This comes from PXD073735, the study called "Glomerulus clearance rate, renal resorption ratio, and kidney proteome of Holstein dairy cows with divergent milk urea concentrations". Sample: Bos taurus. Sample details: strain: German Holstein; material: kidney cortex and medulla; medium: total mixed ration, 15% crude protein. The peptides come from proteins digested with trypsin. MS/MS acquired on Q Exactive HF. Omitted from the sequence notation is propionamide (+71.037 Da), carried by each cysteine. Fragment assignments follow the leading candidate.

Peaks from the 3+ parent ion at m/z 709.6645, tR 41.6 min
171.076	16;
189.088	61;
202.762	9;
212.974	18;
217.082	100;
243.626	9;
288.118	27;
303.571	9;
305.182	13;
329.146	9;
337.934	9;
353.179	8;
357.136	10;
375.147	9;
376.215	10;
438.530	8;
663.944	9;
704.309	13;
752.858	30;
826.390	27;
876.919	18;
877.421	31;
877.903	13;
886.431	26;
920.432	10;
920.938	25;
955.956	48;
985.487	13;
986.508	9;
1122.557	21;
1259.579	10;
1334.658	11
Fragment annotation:
  305.182 y3
  376.215 y4
  886.431 y8
  985.487 y9
  1122.557 y10
  752.858 y14(2+)
  826.390 y15(2+)
  876.919 y16(2+)
  920.432 y17(2+)
  955.956 y18(2+)
  217.082 b2
  288.118 b3
  375.147 b4
  357.136 b4-18
  189.088 a2
  877.421 y16(2+) isotope
First choice: SEASTFSASHHVAYFEASAK, 0.99
PTMs: none
Molecular formula: C94H135N25O32
Calculated monoisotopic mass: 2125.9705 Da
Error: +0.6 ppm
Bonds covered: 10 of 19
Source protein: RAS related (RRAS, Q2TBH2)
Residues: 155-174
Species: Bos taurus